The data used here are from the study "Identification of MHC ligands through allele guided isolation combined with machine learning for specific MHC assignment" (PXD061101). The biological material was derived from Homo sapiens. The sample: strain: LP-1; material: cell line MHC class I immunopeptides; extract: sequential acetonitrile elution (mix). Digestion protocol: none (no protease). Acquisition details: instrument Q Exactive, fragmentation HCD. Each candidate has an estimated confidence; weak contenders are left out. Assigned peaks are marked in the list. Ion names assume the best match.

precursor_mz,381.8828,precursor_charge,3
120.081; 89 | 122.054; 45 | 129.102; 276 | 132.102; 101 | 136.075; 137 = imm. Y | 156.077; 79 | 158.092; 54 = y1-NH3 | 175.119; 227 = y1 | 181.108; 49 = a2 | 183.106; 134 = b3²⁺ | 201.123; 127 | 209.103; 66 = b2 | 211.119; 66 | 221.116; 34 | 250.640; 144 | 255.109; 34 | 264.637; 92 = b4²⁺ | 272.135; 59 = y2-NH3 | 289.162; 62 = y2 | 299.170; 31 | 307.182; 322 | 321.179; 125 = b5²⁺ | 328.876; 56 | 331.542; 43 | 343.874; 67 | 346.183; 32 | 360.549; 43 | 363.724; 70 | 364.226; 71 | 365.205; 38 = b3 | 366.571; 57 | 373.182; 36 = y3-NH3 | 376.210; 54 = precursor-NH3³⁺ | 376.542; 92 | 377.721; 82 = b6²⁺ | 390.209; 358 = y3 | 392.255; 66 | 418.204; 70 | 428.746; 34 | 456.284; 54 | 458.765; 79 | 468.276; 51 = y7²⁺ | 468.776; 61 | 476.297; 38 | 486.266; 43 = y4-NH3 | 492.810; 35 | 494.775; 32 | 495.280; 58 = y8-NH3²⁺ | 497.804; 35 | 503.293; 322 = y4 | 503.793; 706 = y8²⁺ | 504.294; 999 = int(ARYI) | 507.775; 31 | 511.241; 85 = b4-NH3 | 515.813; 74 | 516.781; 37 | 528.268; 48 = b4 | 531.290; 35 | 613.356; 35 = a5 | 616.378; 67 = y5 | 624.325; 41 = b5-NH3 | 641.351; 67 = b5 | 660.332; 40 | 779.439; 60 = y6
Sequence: HARYILTNR
Chance of being right: 0.99
Modifications: none
Formula: C50H82N18O13
Precursor error: -3.8 ppm
Share of listed intensity explained: 62%
Backbone bonds with an ion: 8 of 8
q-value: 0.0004
Species: Homo sapiens
Neutral mass: 1142.627 Da